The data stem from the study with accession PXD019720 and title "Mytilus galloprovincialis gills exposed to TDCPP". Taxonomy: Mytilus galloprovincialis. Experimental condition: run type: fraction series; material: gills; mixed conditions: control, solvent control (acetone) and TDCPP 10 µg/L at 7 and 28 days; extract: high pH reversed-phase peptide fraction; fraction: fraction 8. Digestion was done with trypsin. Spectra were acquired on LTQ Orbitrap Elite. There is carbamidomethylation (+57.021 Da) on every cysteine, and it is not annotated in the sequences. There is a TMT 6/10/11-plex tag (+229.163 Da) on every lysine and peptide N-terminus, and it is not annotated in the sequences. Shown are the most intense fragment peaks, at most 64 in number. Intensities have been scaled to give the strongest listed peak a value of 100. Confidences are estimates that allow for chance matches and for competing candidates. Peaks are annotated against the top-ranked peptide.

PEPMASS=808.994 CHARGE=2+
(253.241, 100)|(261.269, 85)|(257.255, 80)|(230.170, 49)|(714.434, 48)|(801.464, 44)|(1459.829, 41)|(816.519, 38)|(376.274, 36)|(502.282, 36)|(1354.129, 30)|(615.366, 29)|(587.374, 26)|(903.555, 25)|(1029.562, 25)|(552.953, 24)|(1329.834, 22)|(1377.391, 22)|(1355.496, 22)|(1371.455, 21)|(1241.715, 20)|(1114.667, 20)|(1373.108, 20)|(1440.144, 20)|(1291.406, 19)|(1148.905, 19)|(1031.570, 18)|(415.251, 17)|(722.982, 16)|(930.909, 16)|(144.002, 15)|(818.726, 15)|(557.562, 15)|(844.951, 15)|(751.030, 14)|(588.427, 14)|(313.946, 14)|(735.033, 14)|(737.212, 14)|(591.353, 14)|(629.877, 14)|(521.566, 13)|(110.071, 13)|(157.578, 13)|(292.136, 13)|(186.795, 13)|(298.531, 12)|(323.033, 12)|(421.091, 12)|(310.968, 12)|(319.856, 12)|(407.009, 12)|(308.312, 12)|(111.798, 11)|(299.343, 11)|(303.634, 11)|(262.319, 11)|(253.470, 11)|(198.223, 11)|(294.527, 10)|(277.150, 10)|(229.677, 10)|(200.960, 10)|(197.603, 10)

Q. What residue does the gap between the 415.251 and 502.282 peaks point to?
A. The interval measures 87.031 and matches serine (S), residue mass 87.032.

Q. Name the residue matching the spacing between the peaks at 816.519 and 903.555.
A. The residue mass of serine (S) is 87.032, which matches the gap of 87.036.

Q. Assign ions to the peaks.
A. [(376.274, "y1"), (588.427, "y3"), (816.519, "y5"), (903.555, "y6"), (415.251, "b2"), (502.282, "b3"), (615.366, "b4"), (714.434, "b5"), (801.464, "b6"), (1029.562, "b8"), (1241.715, "b10"), (587.374, "a4"), (230.170, "cleaved tag")]

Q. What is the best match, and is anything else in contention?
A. ANSLVSPMLVK
Conf.: 0.99

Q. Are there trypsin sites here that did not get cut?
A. Missed cleavages: none.